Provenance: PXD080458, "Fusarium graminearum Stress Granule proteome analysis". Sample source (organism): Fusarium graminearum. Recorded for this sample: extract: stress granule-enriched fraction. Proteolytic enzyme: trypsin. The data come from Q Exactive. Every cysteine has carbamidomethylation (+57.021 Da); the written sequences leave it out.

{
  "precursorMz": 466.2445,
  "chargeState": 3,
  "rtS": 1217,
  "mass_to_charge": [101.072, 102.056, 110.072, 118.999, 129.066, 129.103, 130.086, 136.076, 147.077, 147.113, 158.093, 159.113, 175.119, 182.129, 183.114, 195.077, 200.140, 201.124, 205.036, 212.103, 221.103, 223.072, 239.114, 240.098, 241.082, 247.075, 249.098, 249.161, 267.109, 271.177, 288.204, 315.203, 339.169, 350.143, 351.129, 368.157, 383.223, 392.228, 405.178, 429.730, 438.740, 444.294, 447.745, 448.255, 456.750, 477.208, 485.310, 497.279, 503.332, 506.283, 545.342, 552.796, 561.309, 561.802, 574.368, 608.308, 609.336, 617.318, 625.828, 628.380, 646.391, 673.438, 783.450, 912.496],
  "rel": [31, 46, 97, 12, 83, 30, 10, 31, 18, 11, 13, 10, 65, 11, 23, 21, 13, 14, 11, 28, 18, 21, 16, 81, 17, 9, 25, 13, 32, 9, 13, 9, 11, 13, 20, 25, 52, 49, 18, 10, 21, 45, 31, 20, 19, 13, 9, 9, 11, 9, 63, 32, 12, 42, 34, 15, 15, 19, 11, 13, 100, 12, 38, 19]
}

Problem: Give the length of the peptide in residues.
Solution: Number of residues: 12.

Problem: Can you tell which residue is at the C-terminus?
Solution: R = arginine.

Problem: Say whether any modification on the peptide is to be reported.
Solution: None to report.

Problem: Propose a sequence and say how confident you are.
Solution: EQQVEHTTGVLR, 99%

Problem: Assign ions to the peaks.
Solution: 101.072 (Q immonium) | 102.056 (a1+) | 110.072 (H immonium) | 158.093 (y1-NH3+) | 175.119 (y1+) | 221.103 (int HT-H2O) | 239.114 (int HT) | 240.098 (b2-H2O+) | 241.082 (b2-NH3+) | 249.098 (int EH-H2O) | 267.109 (int EH) | 271.177 (y2-NH3+) | 288.204 (y2+) | 368.157 (b3-H2O+) | 383.223 (y7-H2O++) | 392.228 (y7++) | 444.294 (y4+) | 447.745 (y8-H2O++) | 456.750 (y8++) | 497.279 (y9-H2O++) | 506.283 (y9++) | 545.342 (y5+) | 561.309 (y10-H2O++) | 561.802 (y10-NH3++) | 625.828 (y11-NH3++) | 628.380 (y6-H2O+) | 646.391 (y6+) | 783.450 (y7+) | 912.496 (y8+)

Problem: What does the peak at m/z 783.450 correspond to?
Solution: m/z 783.450 represents y7+, namely the last 7 residues (HTTGVLR), charge 1+.

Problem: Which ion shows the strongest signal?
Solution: mz=646.391; ion=y6+; description=the last 6 residues (TTGVLR), charge 1+

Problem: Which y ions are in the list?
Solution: y1, y2, y4, y5, y6, y7, y8 and y9.

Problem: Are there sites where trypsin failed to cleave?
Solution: It has none.